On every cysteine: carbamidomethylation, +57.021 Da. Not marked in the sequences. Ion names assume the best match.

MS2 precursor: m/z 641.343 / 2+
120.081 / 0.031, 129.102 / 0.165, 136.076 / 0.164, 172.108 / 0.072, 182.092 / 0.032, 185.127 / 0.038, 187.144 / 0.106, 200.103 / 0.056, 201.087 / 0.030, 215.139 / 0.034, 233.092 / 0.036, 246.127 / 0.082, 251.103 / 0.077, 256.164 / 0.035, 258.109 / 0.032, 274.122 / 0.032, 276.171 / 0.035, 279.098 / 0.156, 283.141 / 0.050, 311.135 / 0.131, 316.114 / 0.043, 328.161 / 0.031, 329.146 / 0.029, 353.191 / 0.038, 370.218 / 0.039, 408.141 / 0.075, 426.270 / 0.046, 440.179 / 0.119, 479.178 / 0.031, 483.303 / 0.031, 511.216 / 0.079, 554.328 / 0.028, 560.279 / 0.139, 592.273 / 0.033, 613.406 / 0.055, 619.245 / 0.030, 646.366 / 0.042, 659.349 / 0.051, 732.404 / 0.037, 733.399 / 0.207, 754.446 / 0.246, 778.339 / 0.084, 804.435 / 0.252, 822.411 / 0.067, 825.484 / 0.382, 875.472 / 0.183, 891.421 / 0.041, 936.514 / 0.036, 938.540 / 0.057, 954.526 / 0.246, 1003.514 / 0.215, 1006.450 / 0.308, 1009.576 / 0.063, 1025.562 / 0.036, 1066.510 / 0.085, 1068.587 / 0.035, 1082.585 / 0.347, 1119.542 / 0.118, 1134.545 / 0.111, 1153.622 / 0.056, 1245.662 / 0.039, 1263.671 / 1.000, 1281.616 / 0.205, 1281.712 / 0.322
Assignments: y1 at 185.127, y2 at 256.164, y4 at 426.270, y5 at 554.328, y7 at 754.446, y8 at 825.484, y9 at 954.526, y10 at 1025.562, y11 at 1082.585, y12 at 1153.622, b2 at 200.103, b4 at 328.161, y9-H2O at 936.514, b2-H2O at 182.092, b4-NH3 at 311.135, b5-NH3 at 440.179, b6-NH3 at 511.216, a2 at 172.108, internal GAE at 258.109, internal AGAE at 329.146
Proposed peptide: QAGAEALSQAVAR[+10.0083]
Match probability: 99%
Other candidates: -
Mods: a heavy SILAC label on R13
Monoisotopic mass: 1280.6712 Da
Explained intensity: 29%
Protein: Stalled ribosome sensor GCN1 (GCN1, Q92616)
Taxon: Homo sapiens
Residues whose order the peaks leave open: L7-S8, A10-V11

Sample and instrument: Origin (species): Homo sapiens. Sample details: strain: Jurkat T cells with heavy-labelled Raji B cells; material: PD-1-OST affinity-purified complexes from cell lysate; extract: Strep-Tactin affinity purification. Protease: trypsin. Instrument | Orbitrap Fusion Lumos. Fragments with a clear isotope pattern were recalculated as singly charged ions.